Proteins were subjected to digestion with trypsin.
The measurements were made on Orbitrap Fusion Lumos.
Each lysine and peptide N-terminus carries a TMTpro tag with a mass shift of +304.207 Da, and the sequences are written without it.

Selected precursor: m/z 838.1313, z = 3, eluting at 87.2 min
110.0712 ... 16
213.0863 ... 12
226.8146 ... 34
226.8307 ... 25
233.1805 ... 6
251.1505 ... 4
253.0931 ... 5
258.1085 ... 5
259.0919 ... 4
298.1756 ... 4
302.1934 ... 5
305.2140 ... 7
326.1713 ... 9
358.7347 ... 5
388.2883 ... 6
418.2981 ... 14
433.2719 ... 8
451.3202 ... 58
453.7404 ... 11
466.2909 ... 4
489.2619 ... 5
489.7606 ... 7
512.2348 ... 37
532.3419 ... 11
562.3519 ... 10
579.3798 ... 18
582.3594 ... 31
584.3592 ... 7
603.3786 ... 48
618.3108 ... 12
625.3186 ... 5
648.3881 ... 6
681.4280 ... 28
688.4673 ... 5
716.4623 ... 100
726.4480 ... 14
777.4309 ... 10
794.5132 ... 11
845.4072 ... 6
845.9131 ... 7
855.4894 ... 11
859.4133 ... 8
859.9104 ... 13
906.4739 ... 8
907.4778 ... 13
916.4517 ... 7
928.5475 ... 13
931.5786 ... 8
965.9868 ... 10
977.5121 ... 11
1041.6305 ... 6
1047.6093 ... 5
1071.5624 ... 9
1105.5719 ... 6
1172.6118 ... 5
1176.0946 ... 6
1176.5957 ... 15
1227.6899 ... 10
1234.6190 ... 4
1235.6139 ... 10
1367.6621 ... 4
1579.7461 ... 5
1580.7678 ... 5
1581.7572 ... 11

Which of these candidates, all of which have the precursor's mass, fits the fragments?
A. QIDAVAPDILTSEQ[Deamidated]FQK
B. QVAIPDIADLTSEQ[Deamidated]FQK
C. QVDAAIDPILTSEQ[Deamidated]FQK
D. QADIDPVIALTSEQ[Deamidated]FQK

QVAIPDIADLTSEQ[Deamidated]FQK, labeled B. Count of matched b and y ions: 8 for A, 13 for B, 9 for C and 8 for D.

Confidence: 0.99
Identified fragments: 305.21 is intact tag, 326.17 is IPD internal, 433.27 is b1, 451.32 is y1, 512.23 is PDIAD internal, 532.34 is b2, 562.35 is y2-NH3, 579.38 is y2, 603.38 is b3, 625.32 is PDIADL internal, 688.47 is a4, 716.46 is b4, 726.45 is y3, 855.49 is y4, 928.55 is b6, 1041.63 is b7, 1071.56 is y6, 1172.61 is y7, 1227.69 is b9